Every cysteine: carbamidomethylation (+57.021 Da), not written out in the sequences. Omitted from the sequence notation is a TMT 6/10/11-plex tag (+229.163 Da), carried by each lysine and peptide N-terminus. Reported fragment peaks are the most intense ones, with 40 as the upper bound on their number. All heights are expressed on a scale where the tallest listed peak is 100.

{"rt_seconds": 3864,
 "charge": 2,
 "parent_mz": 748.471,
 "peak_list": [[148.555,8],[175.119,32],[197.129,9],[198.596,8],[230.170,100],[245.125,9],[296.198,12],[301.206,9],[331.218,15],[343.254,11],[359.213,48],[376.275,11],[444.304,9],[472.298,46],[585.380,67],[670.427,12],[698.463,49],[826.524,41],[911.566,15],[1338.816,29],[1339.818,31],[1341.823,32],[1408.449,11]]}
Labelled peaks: y1 +R 175.119, y6 670.427, y8 +LQ 911.566, b1 +E 359.213, b2 +L 472.298, b3 +L 585.380, b4 +L 698.463, b5 +Q 826.524, y2-NH3 245.125, a1 331.218, a2 444.304, internal PV 197.129, internal PVV 296.198, tag ion 230.170
Sequence: ELLLQPVVISR, 99%
Mods: only the fixed ones
Molecular formula: C66[13C]4H123N16[15N]O18
Calculated mass: 1494.9337 Da
Explained intensity: 75%
Cleavages seen: 6 of 10
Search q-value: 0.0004
Neutral mass: 1494.927 Da
Residues whose order the peaks leave open: P6-S10

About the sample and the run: Sample origin: Danio rerio. Experimental condition: material: testis; time: 21 days exposure. Digestion enzyme: trypsin. Measured on Q Exactive.